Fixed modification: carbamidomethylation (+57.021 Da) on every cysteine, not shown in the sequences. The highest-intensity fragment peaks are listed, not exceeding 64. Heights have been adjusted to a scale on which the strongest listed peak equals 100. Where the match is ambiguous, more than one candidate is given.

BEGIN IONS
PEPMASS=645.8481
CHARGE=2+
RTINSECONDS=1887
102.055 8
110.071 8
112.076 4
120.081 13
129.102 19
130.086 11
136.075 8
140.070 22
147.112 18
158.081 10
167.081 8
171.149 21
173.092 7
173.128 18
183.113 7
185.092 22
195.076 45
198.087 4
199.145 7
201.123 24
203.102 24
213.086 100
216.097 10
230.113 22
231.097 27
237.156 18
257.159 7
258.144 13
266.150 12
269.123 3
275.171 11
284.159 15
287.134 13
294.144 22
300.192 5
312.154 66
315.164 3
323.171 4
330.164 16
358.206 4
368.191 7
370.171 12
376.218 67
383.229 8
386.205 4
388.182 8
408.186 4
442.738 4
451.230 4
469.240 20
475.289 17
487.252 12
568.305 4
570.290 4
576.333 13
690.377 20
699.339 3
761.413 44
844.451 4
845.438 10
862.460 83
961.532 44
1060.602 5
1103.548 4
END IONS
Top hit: ETVVTANTVTQK
Confidence: very high, 99%
Alternatives: none found
Formula: C54H95N15O21
Calculated mass: 1289.6827 Da
Mass error: -0.8 ppm
Matched intensity: 73%
Observed mass: 1289.682 Da
Labelled peaks:
213.086	b2-H2O
862.460	y8
376.218	y3
312.154	b3-H2O
961.532	y9
761.413	y7
231.097	b2
203.102	a2
201.123	int. TV
230.113	int. TQ
171.149	int. VV-CO
690.377	y6
129.102	y1-H2O
173.128	int. TV-CO
147.112	y1
475.289	y4
330.164	b3
287.134	int. TAN
576.333	y5
258.144	y2-NH3
130.086	y1-NH3
275.171	y2
845.438	y8-NH3
216.097	int. NT
102.055	a1
388.182	int. TANT
257.159	y2-H2O
183.113	int. TV-H2O
199.145	int. VV
173.092	int. TA
1060.602	y10
300.192	int. TVV
844.451	y8-H2O
386.205	int. VTAN
198.087	int. NT-H2O
358.206	y3-H2O
269.123	int. TAN-H2O
315.164	int. NTV

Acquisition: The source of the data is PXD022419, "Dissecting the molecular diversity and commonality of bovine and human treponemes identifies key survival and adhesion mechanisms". Sample conditions: material: cell pellet. The protein sample was treated with trypsin for digestion. Acquisition instrument: Q Exactive.